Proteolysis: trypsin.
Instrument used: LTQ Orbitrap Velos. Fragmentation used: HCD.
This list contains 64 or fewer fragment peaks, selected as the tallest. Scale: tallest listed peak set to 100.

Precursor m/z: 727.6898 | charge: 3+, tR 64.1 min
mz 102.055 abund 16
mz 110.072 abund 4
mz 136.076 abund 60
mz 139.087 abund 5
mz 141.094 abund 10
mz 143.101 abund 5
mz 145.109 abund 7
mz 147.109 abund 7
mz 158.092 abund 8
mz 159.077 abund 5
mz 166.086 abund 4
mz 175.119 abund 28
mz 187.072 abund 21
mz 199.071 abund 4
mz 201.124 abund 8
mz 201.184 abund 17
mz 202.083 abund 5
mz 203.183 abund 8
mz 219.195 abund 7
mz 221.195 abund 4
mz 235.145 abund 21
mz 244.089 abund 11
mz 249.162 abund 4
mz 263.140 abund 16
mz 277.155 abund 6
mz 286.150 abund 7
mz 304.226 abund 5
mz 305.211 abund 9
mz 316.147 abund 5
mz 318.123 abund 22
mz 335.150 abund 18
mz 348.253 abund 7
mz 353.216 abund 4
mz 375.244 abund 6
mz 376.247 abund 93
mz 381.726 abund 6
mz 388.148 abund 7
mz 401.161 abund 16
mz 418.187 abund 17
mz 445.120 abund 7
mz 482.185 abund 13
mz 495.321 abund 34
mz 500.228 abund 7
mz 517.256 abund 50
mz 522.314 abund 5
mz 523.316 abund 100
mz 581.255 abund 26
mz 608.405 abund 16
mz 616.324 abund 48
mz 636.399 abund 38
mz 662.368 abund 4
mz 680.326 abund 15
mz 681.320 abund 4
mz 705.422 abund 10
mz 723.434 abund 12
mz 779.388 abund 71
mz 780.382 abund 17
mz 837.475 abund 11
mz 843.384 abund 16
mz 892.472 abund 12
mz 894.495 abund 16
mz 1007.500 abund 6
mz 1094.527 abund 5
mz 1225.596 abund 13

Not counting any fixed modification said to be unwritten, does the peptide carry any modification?
Yes, specifically an iTRAQ 8-plex tag on the N-terminus, oxidation on M15 and carbamidomethylation on C16.

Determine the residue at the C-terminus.
Arginine [R].

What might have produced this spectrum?
(+304.21)-AFISGGGESDIYVVM(+15.99)C(+57.02)R (confident, 99%)

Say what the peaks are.
* 102.06 = immonium E
* 136.08 = immonium Y
* 158.09 = y1-NH3
* 159.08 = int. GE-CO
* 175.12 = y1
* 187.07 = int. GE
* 201.12 = int. IS
* 202.08 = int. SGG
* 235.15 = int. YV-CO
* 244.09 = int. GGE
* 249.16 = int. IY-CO
* 263.14 = int. YV
* 277.16 = int. IY
* 305.21 = whole tag
* 316.15 = int. SDI
* 318.12 = y2-NH3
* 335.15 = y2
* 348.25 = a1
* 376.25 = b1
* 418.19 = y3-CH4SO
* 482.19 = y3
* 495.32 = a2
* 517.26 = y4-CH4SO
* 523.32 = b2
* 581.26 = y4
* 608.41 = a3
* 616.32 = y5-CH4SO
* 636.40 = b3
* 680.33 = y5
* 681.32 = y5+i
* 705.42 = b4-H2O
* 723.43 = b4
* 779.39 = y6-CH4SO
* 780.38 = y6-CH4SO+i
* 837.48 = b6
* 843.38 = y6
* 892.47 = y7-CH4SO
* 894.50 = b7
* 1007.50 = y8-CH4SO
* 1094.53 = y9-CH4SO
* 1225.60 = b10

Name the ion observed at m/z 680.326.
Identity of m/z 680.326: y5 - the last 5 residues (VVMCR), charge 1+.